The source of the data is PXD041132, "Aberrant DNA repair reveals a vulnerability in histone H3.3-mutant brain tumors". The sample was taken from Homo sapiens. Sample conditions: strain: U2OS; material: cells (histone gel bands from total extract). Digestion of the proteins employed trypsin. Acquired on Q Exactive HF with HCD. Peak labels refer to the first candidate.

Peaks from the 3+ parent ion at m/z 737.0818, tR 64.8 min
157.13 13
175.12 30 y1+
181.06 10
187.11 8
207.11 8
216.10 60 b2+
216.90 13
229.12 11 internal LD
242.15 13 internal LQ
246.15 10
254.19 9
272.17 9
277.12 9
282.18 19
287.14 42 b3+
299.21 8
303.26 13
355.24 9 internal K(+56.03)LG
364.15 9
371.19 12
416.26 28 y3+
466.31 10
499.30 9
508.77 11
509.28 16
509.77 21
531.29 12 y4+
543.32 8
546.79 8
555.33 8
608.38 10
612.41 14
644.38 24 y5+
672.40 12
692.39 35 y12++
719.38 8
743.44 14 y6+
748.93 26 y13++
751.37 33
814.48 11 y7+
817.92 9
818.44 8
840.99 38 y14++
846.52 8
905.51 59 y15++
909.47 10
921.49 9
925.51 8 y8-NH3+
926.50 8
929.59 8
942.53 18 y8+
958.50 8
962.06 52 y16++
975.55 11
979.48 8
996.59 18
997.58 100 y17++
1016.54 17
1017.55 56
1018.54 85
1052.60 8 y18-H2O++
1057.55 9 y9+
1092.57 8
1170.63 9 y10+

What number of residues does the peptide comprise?
The peptide is 19 residues long.

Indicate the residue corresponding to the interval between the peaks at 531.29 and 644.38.
The gap amounts to 113.09; the matching residue is leucine or isoleucine (L/I) at residue mass 113.08.

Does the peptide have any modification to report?
Yes. Modification list: propionylation on K6.

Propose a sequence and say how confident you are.
SQALEK(+56.03)LGRLDQAVLDLQR
How sure: highly likely

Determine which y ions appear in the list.
y1, y3, y4, y5, y6, y7, y8, y9, y10, y12, y13, y14, y15, y16 and y17.

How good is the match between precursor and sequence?
The expected m/z is 737.0815, making the error +0.4 ppm.

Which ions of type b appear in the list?
b2 and b3.

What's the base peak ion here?
The peak at m/z 997.58 is y17++: the last 17 residues (ALEKLGRLDQAVLDLQR), charge 2+.